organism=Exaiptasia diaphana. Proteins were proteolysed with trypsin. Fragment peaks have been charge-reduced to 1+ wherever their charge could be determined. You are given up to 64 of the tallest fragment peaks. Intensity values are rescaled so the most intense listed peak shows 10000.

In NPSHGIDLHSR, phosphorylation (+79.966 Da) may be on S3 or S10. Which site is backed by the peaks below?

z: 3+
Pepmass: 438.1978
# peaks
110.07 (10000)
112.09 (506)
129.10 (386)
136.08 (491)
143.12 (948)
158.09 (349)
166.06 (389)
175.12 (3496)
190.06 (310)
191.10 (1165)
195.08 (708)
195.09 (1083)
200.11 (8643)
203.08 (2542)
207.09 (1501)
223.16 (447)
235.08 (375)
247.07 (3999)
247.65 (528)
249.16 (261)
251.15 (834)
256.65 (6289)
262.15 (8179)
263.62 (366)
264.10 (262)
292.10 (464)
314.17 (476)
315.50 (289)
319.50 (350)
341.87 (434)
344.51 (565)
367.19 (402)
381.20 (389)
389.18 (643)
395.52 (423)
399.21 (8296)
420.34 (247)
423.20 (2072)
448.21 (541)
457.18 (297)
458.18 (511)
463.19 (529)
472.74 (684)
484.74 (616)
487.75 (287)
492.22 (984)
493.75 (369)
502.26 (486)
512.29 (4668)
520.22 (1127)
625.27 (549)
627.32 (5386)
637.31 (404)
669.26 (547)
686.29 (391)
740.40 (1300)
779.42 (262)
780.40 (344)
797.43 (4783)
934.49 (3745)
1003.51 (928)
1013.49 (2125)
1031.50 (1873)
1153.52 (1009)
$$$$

Site: S3. Peptide: NPS[Phospho]HGIDLHSR. y3²⁺ at 200.11, y2 at 262.15 and y3 at 399.21 can be matched with the modification on S3, but not with it on S10.

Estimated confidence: 99%
Peak assignments: 110.07: Imm-H, 112.09: Imm-R-NH3, 158.09: y1-NH3, 175.12: y1, 191.10: y3-H2O²⁺, 195.08: b2-NH3, 195.09: internal HG, 200.11: y3²⁺, 223.16: internal LH-CO, 247.65: y4-H2O²⁺, 251.15: internal LH, 256.65: y4²⁺, 262.15: y2, 314.17: y5²⁺, 381.20: y3-H2O, 399.21: y3, 423.20: internal HGID, 502.26: y9-H3PO4²⁺, 512.29: y4, 627.32: y5, 740.40: y6, 779.42: y7-H2O, 780.40: y7-NH3, 797.43: y7, 934.49: y8, 1003.51: y9-H3PO4